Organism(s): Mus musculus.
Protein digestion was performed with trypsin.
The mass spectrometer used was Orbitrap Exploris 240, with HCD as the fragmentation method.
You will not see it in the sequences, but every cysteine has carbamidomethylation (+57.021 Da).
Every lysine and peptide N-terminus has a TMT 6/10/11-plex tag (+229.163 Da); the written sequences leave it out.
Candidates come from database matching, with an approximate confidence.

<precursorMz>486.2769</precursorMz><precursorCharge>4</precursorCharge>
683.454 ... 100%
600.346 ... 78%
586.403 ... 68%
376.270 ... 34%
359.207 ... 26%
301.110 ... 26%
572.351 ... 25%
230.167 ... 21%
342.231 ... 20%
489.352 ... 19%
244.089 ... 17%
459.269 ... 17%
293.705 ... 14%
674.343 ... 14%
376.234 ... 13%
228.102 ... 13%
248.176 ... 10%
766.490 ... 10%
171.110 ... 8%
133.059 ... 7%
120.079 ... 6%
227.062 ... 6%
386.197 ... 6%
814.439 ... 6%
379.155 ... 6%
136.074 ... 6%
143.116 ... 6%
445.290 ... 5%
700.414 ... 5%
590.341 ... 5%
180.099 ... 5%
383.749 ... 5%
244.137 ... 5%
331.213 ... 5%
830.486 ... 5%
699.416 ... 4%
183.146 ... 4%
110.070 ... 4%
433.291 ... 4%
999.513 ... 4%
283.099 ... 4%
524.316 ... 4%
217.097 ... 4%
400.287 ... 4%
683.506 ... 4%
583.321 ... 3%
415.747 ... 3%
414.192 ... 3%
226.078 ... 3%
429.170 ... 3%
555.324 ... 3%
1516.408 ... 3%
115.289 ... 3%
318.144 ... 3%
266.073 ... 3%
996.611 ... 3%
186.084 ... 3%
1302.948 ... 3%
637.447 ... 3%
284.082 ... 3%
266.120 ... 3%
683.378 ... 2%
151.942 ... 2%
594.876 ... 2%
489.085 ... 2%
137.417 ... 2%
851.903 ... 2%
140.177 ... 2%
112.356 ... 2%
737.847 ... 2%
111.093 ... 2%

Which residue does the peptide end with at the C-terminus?
K (lysine).

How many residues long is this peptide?
Peptide length = 13 residues.

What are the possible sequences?
1) EQLVDQGIM(+15.99)PPLK, probability 0.99

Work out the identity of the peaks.
143.12 is int GI-28, 171.11 is int GI, 186.08 is int QG, 230.17 is tag ion, 244.09 is int DQ, 293.71 is y3^2, 301.11 is int DQG, 318.14 is int GIM(+15.99), 331.21 is a1, 342.23 is y4^2, 359.21 is b1, 376.27 is y1, 383.75 is y5-64^2, 414.19 is int DQGI, 415.75 is y5^2, 459.27 is a2, 489.35 is y2, 572.35 is a3, 583.32 is b3-17, 586.40 is y3, 600.35 is b3, 683.45 is y4, 699.42 is b4, 766.49 is y5-64, 814.44 is b5, 830.49 is y5, 999.51 is b7

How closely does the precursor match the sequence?
The deviation from the calculated m/z of 486.2825 is -11.6 ppm.